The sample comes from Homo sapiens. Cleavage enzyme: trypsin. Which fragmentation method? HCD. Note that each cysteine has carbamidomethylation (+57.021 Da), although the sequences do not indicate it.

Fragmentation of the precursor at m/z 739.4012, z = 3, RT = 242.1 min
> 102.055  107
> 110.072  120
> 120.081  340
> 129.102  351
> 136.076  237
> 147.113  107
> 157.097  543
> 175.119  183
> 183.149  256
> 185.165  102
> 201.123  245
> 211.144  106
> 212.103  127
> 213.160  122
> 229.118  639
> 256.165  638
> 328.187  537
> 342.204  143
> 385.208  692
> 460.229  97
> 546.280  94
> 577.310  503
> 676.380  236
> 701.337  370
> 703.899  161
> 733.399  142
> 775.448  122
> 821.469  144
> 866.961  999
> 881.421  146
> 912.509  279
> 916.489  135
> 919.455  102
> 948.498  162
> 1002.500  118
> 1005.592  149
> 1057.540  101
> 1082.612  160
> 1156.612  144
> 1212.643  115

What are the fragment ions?
175.119 y1 +R; 577.310 y5; 676.380 y6 +V; 775.448 y7 +V; 912.509 y8 +H; 1082.612 y10 +GI; 703.899 y14^2; 866.961 y17^2 +PND; 916.489 y18^2 +V; 157.097 b1 +[+43.0058]-L; 256.165 b2 +V; 385.208 b3 +E; 129.102 a1; 733.399 precursor-H2O^3; 183.149 PL-CO internal; 201.123 VE-CO internal; 211.144 PL internal; 212.103 PN internal; 229.118 VE internal; 328.187 VEV internal; 102.055 imm(E); 110.072 imm(H); 120.081 imm(F)

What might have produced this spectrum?
[+43.0058]-LVEVPNDGGPLGIHVVPFSAR, 99%

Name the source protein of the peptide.
Partitioning defective 3 homolog (PARD3, Q8TEW0), residues 274 to 294.